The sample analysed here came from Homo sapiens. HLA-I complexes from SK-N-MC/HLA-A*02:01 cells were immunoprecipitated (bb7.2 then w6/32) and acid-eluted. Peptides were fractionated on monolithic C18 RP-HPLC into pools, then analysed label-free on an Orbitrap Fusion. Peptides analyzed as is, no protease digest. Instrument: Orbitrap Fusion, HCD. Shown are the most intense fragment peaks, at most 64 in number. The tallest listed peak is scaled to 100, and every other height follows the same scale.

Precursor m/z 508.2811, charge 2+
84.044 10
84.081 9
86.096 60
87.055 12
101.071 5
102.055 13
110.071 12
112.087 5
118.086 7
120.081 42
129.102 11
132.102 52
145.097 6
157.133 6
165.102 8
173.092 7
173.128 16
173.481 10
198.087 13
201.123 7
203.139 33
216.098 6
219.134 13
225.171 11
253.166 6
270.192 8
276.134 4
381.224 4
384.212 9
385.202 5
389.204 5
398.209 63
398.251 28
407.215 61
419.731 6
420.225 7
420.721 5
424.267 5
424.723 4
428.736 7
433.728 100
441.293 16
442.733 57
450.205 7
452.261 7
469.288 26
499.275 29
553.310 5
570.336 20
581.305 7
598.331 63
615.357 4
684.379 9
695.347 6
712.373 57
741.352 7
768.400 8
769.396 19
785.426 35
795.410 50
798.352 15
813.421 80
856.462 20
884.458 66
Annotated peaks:
- 84.04: imm(E-18)
- 86.10: imm(L/I)
- 87.06: imm(N)
- 101.07: imm(Q)
- 102.06: imm(E)
- 112.09: imm(R-17)
- 132.10: y_1
- 145.10: internal TA-28
- 173.09: internal TA
- 198.09: internal NT-18
- 203.14: y_2
- 216.10: internal NT
- 253.17: b_2-17
- 270.19: b_2
- 381.22: b_3-17
- 398.21: b_7-18^2
- 398.25: b_3
- 407.22: b_7^2
- 433.73: b_8-18^2
- 441.29: a_4
- 442.73: b_8^2
- 452.26: b_4-17
- 469.29: b_4
- 499.28: parent-18^2
- 570.34: a_5
- 581.31: b_5-17
- 598.33: b_5
- 684.38: a_6
- 695.35: b_6-17
- 712.37: b_6
- 785.43: a_7
- 795.41: b_7-18
- 813.42: b_7
- 856.46: a_8
- 884.46: b_8
Ranked matches:
  RLQAENTAL [99%]
Calculated mass: 1014.5458 Da
Backbone bonds with an ion: 7 of 8
Species: Homo sapiens
Neutral mass: 1014.548 Da
Order taken from the database: R1-L2